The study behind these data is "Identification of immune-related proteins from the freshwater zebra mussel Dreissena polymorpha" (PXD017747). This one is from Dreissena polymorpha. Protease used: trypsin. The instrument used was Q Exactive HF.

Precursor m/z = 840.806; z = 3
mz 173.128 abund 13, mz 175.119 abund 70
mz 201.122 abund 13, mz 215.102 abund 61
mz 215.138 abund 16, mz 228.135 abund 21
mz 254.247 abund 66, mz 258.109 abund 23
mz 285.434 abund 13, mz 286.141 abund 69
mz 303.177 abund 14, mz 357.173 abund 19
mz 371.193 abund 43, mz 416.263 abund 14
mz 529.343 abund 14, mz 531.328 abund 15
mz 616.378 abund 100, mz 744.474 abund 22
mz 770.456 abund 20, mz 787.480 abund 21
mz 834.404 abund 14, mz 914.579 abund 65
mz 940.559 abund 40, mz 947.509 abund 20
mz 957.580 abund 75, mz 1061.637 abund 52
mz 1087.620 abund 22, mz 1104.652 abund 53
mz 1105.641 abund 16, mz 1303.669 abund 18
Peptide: VDAALVTHLGPDNLFGLK[Carbamyl]SLLQR [0.90]
Modified residues: carbamylation on K18
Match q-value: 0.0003
Protein match: Microtubule-associated protein futsch (DPMN_103399, A0A9D4H9P8)
Protein positions: 248-270
Taxon: Dreissena polymorpha
Order taken from the database: V1-D2, L5-N13, G16-L17
Explained peaks:
175.119: y1
303.177: y2
416.263: y3
529.343: y4
616.378: y5
787.480: y6
957.580: y8
1104.652: y9
215.102: b2
286.141: b3
357.173: b4
1303.669: b13
770.456: y6-NH3
940.559: y8-NH3
1087.620: y9-NH3
173.128: internal-VT-CO
201.122: internal-VT
228.135: internal-NL
258.109: internal-DAA
371.193: internal-DAAL